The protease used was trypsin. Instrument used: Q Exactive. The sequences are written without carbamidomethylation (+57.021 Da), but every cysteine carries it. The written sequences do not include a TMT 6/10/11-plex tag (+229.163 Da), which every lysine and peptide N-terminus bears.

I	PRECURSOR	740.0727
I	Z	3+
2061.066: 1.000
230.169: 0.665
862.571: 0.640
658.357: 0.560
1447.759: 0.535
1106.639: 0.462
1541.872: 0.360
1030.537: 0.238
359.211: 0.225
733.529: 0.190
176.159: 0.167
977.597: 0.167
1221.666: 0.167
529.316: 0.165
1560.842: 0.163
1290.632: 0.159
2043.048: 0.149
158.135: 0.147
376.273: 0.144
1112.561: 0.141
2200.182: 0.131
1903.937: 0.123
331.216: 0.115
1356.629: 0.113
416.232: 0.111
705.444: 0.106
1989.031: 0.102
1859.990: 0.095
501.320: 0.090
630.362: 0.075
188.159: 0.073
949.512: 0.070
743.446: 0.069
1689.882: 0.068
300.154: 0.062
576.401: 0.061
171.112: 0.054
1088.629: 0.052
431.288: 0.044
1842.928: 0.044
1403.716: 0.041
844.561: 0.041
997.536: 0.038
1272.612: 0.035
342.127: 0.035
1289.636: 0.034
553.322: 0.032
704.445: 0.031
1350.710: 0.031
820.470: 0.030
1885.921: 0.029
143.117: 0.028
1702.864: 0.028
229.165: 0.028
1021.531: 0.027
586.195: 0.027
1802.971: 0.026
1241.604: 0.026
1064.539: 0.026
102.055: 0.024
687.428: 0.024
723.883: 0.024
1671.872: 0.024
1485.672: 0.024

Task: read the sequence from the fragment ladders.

The precursor has m/z 740.0727 and charge 3+, which gives a neutral mass of 2217.196 Da.

y ions in order from the C-terminus, measured from water plus a proton (19.018):
y1 376.273: +357.255 = K(+229.16)
y2 733.529: +357.256 = K(+229.16)
y3 862.571: +129.042 = E
y4 977.597: +115.026 = D
y5 1106.639: +129.042 = E
y6 1221.666: +115.027 = D
y7 1350.710: +129.044 = E
y8 1447.759: +97.049 = P
y9 1560.842: +113.083 = L/I
y10 1689.882: +129.040 = E
y11 1802.971: +113.089 = L/I
y12 1859.990: +57.019 = G
Gap from the last y ion to MH+: 358.21 = E with the terminal +229.16

b series read N-terminus first; origin at a proton (1.007):
b1 359.211: +358.204 = E with the terminal +229.16
b2 416.232: +57.021 = G
b3 529.316: +113.084 = L/I
b4 658.357: +129.041 = E
b ion 997.536: +339.179 = an unassigned stretch
b ion 1112.561: +115.025 = D
b ion 1241.604: +129.043 = E
b ion 1356.629: +115.025 = D
b ion 1485.672: +129.043 = E
b ion 1842.928: +357.256 = K(+229.16)
Difference between MH+ less water and the last b ion: 357.26 = K(+229.16)

Match: EGLELPEDEDEKK, calculated mass 2217.198 Da. Telling L from I takes more than these masses.

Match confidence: 99%
Interpreted peaks: 376.27: y1; 733.53: y2; 862.57: y3; 977.60: y4; 1106.64: y5; 1221.67: y6; 1350.71: y7; 1447.76: y8; 1560.84: y9; 1689.88: y10; 1802.97: y11; 1859.99: y12; 359.21: b1; 416.23: b2; 529.32: b3; 658.36: b4; 997.54: b7; 1112.56: b8; 1241.60: b9; 1356.63: b10; 1485.67: b11; 1842.93: b12; 844.56: y3-18; 1088.63: y5-18; 1671.87: y10-18; 331.22: a1; 501.32: a3; 630.36: a4; 143.12: int GL-28; 171.11: int GL; 300.15: int GLE; 342.13: int PED; 586.20: int PEDED; 102.06: imm. E; 230.17: tag ion